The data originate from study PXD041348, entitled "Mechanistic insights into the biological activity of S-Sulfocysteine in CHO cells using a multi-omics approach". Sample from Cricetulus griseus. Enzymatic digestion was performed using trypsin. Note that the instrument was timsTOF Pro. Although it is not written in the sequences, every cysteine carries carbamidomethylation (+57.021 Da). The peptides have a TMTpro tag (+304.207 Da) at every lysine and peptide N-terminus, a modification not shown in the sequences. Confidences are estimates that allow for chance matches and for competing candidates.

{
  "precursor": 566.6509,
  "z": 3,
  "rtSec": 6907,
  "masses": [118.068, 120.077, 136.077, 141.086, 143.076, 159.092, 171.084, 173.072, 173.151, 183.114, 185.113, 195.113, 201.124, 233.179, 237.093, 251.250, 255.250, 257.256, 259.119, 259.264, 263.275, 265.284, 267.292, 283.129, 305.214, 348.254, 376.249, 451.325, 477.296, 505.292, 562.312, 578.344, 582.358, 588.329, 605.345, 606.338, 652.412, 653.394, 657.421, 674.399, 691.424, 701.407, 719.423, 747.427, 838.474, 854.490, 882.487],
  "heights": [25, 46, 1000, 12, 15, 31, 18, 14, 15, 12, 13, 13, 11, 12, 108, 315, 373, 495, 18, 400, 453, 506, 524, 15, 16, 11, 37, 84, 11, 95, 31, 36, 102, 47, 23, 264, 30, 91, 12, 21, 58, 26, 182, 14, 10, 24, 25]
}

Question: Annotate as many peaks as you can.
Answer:
| m/z | ion |
|---|---|
| 582.358 | y2 +MK |
| 653.394 | y3 +A |
| 376.249 | b1 +A |
| 505.292 | b2 +E |
| 606.338 | b3 +T |
| 719.423 | b4 +L |
| 882.487 | b5 +Y |
| 588.329 | b3-H2O |
| 701.407 | b4-H2O |
| 348.254 | a1 |
| 477.296 | a2 |
| 578.344 | a3 |
| 691.424 | a4 |
| 854.490 | a5 |
| 136.077 | imm. Y |
| 305.214 | whole tag |

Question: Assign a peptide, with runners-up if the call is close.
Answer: AETLYYAMK
Est. probability: 0.99

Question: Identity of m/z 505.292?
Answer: The ion b2 accounts for m/z 505.292: the first 2 residues (AE), charge 1+.

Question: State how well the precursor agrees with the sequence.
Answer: Expected m/z 566.6525; deviation -2.7 ppm.

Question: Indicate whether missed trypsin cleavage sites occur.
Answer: There are none.

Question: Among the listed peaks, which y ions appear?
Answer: y2 and y3.